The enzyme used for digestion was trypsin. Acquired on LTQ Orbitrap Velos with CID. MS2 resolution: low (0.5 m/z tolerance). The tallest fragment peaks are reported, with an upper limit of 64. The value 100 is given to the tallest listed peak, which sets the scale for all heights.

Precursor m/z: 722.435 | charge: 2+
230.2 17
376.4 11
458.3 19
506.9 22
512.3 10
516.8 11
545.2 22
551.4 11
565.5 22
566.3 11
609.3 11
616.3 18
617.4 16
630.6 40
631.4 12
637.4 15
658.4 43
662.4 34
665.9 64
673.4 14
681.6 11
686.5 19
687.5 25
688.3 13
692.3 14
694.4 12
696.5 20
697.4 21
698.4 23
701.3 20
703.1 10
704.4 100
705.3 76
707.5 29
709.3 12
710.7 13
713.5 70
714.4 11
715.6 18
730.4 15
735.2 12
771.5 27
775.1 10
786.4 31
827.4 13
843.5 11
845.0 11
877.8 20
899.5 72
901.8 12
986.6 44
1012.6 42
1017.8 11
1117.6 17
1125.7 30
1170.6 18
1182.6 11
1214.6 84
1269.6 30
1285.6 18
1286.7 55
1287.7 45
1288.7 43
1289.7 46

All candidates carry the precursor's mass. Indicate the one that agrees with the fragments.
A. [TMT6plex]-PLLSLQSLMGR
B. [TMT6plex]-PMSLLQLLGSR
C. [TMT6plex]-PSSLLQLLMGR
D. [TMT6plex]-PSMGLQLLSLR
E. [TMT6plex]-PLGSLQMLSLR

B = [TMT6plex]-PMSLLQLLGSR. The b and y ions that match come to 2 for A, 13 for B, 2 for C, 6 for D and 3 for E.

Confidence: 99%
Annotated peaks: 673.4 y_6, 786.4 y_7, 899.5 y_8, 986.6 y_9, 1117.6 y_10, 458.3 b_2, 658.4 b_4, 771.5 b_5, 1012.6 b_7, 1125.7 b_8, 1182.6 b_9, 1269.6 b_10, 545.2 b_3 or y_5, 713.5 parent-H2O++